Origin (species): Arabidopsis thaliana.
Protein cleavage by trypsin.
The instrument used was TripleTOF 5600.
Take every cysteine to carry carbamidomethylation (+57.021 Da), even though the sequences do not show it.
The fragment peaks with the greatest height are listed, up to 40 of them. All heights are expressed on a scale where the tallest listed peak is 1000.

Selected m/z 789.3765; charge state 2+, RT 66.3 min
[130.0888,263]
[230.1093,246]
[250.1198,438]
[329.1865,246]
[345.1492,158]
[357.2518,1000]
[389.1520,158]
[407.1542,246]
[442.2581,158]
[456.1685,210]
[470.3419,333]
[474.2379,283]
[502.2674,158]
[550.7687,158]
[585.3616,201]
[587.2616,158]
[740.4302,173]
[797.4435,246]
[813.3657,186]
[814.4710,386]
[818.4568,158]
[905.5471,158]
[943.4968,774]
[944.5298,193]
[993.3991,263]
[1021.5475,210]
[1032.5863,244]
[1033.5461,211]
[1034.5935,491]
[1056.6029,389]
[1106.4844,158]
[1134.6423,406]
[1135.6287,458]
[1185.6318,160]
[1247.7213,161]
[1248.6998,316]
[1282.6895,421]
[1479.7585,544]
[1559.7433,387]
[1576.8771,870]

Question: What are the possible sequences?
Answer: QS[+79.9663]PEIEQTDIPIK, near certain, 99%

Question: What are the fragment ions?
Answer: 130.09 -> y1-NH3 | 357.25 -> y3 | 470.34 -> y4 | 585.36 -> y5 | 797.44 -> y7-NH3 | 814.47 -> y7 | 943.50 -> y8 | 993.40 -> b8 | 1056.60 -> y9 | 1185.63 -> y10 | 1282.69 -> y11

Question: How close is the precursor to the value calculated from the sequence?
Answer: We calculate m/z 789.3766, so the error is -0.1 ppm.

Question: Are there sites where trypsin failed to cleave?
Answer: Missed cleavages: none.

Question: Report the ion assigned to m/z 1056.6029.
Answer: The peak at m/z 1056.6029 belongs to y9, i.e. the last 9 residues (IEQTDIPIK), charge 1+.

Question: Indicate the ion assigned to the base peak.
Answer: The annotation at m/z 357.2518 is y3, which stands for the last 3 residues (PIK), charge 1+.